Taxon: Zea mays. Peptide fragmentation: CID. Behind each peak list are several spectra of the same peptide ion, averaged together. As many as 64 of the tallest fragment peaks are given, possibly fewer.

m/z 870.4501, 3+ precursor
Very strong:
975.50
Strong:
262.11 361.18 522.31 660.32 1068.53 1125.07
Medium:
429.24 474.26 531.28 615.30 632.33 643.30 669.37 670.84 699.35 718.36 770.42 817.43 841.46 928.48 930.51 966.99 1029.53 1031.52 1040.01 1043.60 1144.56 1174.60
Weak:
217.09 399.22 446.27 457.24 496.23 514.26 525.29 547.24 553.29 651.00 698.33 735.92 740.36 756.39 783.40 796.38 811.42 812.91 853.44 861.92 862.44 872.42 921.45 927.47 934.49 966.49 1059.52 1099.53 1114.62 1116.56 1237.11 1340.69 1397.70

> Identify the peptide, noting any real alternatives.
1. FNVLGEPIDNLGPVDTSATFPIHR: 99%

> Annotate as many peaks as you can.
975.50: y18²⁺
361.18: b3
1068.53: y20²⁺
660.32: b6
262.11: b2
1125.07: y21²⁺
522.31: y4
770.42: y6
643.30: b6-NH3
474.26: b4
699.35: y13²⁺
928.48: y8
670.84: y12²⁺
632.33: a6
1040.01: y19²⁺
669.37: y5
1029.53: y9
841.46: y7
1144.56: y10
966.99: y18-NH3²⁺
1174.60: y22²⁺
531.28: b5
553.29: int PIDNL
1116.56: y21-NH3²⁺
1340.69: y12
1059.52: y20-H2O²⁺
1397.70: y13
812.91: y15²⁺
446.27: a4
966.49: y18-H2O²⁺
783.40: y22³⁺
740.36: b7-NH3
399.22: int VLGE
457.24: b4-NH3
1099.53: b10
514.26: b5-NH3
853.44: b8-NH3
861.92: y16-NH3²⁺